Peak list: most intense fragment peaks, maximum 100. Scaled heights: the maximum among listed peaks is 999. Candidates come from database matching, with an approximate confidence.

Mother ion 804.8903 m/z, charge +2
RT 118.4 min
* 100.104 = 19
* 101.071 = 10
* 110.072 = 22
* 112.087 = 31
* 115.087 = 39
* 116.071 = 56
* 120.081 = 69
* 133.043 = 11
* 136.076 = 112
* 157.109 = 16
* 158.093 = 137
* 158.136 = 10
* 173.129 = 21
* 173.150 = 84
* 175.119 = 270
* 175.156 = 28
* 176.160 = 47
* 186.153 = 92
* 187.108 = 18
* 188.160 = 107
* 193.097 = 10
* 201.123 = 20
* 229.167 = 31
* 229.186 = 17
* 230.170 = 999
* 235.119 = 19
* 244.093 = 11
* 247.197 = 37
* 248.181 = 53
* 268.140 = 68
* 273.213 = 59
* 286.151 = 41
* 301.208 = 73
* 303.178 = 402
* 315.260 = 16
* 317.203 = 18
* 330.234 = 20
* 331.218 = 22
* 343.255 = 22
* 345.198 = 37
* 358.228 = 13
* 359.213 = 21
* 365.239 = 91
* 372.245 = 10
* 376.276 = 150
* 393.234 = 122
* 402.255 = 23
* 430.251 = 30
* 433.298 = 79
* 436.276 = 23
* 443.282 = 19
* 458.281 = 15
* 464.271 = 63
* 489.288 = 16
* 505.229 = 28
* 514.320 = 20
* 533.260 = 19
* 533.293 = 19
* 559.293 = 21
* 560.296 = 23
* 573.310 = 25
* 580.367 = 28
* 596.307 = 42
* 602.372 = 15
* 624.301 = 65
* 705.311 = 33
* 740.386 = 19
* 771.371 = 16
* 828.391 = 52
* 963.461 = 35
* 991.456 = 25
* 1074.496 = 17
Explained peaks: y_1 +R = 175.119, y_3 +GA = 303.178, b_1 +(tmt)-Y = 393.234, b_2 +A = 464.271, b_3 +C(cam) = 624.301, b_4 +F = 771.371, b_5 +G = 828.391, b_6 +Y = 991.456, y_1-H2O = 157.109, y_1-NH3 = 158.093, y_3-NH3 = 286.151, b_7-H2O = 1074.496, a_1 = 365.239, a_2 = 436.276, a_3 = 596.307, a_6 = 963.461, int DGA = 244.093, imm. R-NH3 = 112.087, imm. F = 120.081, imm. C(cam) = 133.043, imm. Y = 136.076, tag ion = 230.170
Peptide: (tmt)-YAC(cam)FGYTVDGAR
Probability correct: 99%
Other contenders: none found
Elemental formula: C69[13C]4H106N17[15N]O21S | Precursor mass error: +3.4 ppm | Intensity explained: 61% | Bonds covered: 8 of 11 | Observed mass: 1607.766 Da | Order not fixed by the main ion series: T7-D9, G10-A11

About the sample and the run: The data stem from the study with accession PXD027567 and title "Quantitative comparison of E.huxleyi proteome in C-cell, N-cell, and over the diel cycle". The sample derives from Emiliania huxleyi. Peptides were generated by digestion with trypsin. MS instrument: Q Exactive HF | fragmentation: HCD.